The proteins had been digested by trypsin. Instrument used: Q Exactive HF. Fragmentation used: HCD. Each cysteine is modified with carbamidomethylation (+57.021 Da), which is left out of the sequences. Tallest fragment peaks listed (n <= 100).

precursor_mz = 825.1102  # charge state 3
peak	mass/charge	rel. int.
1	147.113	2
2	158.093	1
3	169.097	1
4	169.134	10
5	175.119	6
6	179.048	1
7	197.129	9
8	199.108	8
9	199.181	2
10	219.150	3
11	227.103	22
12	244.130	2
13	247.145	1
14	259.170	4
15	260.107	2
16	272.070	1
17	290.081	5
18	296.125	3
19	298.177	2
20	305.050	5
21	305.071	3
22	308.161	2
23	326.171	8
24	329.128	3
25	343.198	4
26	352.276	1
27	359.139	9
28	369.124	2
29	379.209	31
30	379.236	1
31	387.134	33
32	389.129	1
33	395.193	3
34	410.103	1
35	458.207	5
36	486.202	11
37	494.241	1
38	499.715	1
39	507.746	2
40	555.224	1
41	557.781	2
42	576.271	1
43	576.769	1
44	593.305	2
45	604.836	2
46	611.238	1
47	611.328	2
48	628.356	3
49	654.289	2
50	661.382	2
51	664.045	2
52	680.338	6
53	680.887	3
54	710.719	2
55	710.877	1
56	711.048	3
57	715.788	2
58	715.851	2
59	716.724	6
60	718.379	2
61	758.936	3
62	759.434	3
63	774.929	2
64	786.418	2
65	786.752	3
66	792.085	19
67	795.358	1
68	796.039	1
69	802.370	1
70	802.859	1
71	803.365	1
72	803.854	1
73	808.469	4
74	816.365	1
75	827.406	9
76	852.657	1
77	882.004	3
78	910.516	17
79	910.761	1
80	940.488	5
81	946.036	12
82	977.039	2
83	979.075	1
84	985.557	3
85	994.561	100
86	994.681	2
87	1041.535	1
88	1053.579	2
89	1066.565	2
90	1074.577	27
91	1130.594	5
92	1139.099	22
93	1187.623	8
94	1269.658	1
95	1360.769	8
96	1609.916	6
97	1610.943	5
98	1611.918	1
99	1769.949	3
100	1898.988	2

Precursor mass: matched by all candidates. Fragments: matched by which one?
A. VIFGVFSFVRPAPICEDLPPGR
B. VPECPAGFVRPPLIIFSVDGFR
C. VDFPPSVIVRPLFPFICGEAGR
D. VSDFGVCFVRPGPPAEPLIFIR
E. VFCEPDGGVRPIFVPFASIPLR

B = VPECPAGFVRPPLIIFSVDGFR.

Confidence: almost certain, 99%
Peak assignments: 994.561 y18^2, 387.134 PEC internal, 379.209 y3, 1074.577 y19^2, 1139.099 y20^2, 227.103 PE internal, 792.085 y21^3, 910.516 y16^2, 946.036 y17^2, 486.202 b4, 169.134 a2, 827.406 y7, 197.129 b2, 326.171 b3, 1187.623 y21^2, 199.108 PE-CO internal, 1360.769 y12, 716.724 y19^3, 175.119 y1, 680.338 y6, 940.488 y8, 458.207 a4, 1130.594 y20-NH3^2, 290.081 EC internal, 808.469 y14^2, 628.356 PAGFVR internal, 759.434 y13^2 isotope, 882.004 y15^2, 680.887 y12^2, 758.936 y13^2, 985.557 y18-H2O^2, 219.150 FV-CO internal, 329.128 CPA internal, 308.161 b3-H2O, 369.124 PEC-H2O internal, 1053.579 y9, 654.289 b6, 298.177 a3, 593.305 y5, 272.070 EC-H2O internal, 158.093 y1-NH3, 555.224 PECPA internal, 494.241 y4, 247.145 FV internal, 710.877 b13^2, 169.097 PA internal